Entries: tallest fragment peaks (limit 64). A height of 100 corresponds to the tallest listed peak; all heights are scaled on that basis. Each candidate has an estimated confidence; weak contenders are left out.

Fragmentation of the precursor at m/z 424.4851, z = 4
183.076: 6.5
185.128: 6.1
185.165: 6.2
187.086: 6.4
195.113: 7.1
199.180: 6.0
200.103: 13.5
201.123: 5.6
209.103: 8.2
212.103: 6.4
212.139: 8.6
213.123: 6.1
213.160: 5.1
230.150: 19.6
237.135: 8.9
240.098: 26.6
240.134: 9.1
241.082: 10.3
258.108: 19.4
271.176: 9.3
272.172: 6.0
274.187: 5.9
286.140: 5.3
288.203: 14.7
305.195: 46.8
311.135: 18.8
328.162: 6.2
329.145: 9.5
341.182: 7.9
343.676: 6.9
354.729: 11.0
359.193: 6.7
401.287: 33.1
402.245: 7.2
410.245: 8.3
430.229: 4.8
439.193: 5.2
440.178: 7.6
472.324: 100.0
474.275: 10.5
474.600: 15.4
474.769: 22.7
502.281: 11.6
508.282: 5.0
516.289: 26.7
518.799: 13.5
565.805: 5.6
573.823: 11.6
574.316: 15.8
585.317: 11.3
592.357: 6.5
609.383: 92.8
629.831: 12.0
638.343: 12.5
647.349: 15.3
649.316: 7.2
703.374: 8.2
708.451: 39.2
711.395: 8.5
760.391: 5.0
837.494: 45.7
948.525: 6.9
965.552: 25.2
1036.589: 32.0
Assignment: TATKEQAQEVHALIR, probability 0.99
PTMs: none
Elemental formula: C72H123N23O24
Monoisotopic mass: 1693.9111 Da
Precursor error: +0.1 ppm
Backbone bonds with an ion: 11 of 14
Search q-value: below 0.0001
From protein: Triosephosphate isomerase (tpiA, Q8KCH7)
Annotation: 288.203 y2, 401.287 y3, 472.324 y4, 609.383 y5, 305.195 y5++, 708.451 y6, 354.729 y6++, 837.494 y7, 965.552 y8, 1036.589 y9, 518.799 y9++, 647.349 y11++, 711.395 y12++, 474.600 y12+++, 508.282 y13+++, 271.176 y2-NH3, 592.357 y5-NH3, 410.245 y7-H2O++, 948.525 y8-NH3, 474.275 y8-H2O++, 474.769 y8-NH3++, 573.823 y10-H2O++, 574.316 y10-NH3++, 638.343 y11-H2O++, 185.128 int. AL, 200.103 int. QA, 209.103 int. HA, 212.139 int. TK-H2O, 230.150 int. TK, 237.135 int. VH, 240.098 int. EQ-H2O, 258.108 int. EQ, 311.135 int. EQA-H2O, 328.162 int. QAQ, 329.145 int. EQA, 341.182 int. TKE-H2O, 359.193 int. TKE, 430.229 int. ATKE

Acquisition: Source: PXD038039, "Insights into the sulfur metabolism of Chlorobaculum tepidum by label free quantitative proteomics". organism=Chlorobaculum tepidum TLS. Protein cleavage by trypsin. Fragmented using HCD.